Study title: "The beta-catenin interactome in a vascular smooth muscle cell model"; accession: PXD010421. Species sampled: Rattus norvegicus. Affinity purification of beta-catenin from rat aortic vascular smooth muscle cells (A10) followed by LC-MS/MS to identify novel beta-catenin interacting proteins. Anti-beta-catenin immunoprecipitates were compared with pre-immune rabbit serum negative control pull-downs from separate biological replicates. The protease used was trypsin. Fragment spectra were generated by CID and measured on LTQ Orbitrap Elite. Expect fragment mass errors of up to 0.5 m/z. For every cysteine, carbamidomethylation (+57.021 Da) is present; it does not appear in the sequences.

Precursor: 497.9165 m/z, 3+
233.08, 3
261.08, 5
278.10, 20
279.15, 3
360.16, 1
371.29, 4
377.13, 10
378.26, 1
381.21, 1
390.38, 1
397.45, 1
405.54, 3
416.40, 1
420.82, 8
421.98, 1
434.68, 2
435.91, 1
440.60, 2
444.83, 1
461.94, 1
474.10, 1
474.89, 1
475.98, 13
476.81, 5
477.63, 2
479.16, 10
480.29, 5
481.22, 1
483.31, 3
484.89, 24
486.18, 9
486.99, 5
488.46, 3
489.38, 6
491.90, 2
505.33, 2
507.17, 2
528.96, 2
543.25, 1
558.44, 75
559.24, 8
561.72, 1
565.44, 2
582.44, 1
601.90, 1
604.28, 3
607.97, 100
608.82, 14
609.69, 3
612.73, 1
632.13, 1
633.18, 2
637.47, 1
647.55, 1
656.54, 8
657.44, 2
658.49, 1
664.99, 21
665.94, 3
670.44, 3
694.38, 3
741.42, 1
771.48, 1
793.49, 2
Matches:
1) YNVFQVHVDSQR	99%
PTMs: none
Molecular formula: C66H98N20O20
Monoisotopic mass: 1490.7266 Da
Mass error: +0.7 ppm
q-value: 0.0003
Annotation: 261.08 b2-NH3; 278.10 b2; 371.29 y6++; 377.13 b3; 378.26 b3 isotope; 420.82 y7++; 475.98 y8-H2O++; 484.89 y8++; 505.33 y4; 507.17 b4-NH3; 558.44 y9++; 604.28 y5; 607.97 y10++; 664.99 y11++